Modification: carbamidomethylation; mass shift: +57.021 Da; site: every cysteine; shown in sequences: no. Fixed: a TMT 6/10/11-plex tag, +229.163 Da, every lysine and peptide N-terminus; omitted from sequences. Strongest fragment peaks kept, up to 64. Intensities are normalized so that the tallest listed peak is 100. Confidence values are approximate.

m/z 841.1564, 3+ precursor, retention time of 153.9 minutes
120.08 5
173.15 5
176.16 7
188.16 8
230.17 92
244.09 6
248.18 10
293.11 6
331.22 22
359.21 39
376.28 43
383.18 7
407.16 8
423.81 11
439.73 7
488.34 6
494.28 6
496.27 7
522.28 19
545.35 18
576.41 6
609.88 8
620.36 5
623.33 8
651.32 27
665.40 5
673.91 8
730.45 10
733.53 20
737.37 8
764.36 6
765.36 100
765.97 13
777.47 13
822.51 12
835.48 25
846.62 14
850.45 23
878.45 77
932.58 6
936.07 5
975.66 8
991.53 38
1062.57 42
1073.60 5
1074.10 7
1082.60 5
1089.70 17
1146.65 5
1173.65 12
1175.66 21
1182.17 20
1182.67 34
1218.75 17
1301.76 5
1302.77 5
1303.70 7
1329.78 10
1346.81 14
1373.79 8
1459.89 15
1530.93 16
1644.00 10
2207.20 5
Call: EYENIIALQENELKK
Est. probability: 0.99
Calculated mass: 2520.4408 Da; Precursor mass error: +2.6 ppm; Bond coverage: 14 of 14; Species: Homo sapiens; Residues whose order the peaks leave open: none
Fragment assignments: 230.17 cleaved tag | 244.09 internal-EN | 293.11 internal-YE | 331.22 a1 | 359.21 b1 | 376.28 y1 | 407.16 internal-YEN | 423.81 y3++ | 488.34 y4++ | 494.28 a2 | 522.28 b2 | 545.35 y5++ | 609.88 y6++ | 623.33 a3 | 651.32 b3 | 665.40 y7-NH3++ | 673.91 y7++ | 730.45 y8++ | 733.53 y2 | 737.37 a4 | 765.36 b4 | 765.97 y9++ | 822.51 y10++ | 835.48 p-NH3+++ | 846.62 y3 | 850.45 a5 | 878.45 b5 | 936.07 y12++ | 975.66 y4 | 991.53 b6 | 1062.57 b7 | 1073.60 b14++ | 1074.10 b14++ M+1 | 1089.70 y5 | 1175.66 b8 | 1218.75 y6 | 1303.70 b9 | 1329.78 y7-NH3 | 1346.81 y7 | 1459.89 y8 | 1530.93 y9 | 1644.00 y10

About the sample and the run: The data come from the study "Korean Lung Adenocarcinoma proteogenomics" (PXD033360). The sample material stems from Homo sapiens. The sample: material: lung tissue; clinical group: never-smoker lung adenocarcinoma without EGFR or ALK alteration; extract: tryptic peptides, high-pH reversed-phase fraction, global proteome; fraction: 11. Proteins were subjected to digestion with trypsin. Instrument: Q Exactive, HCD.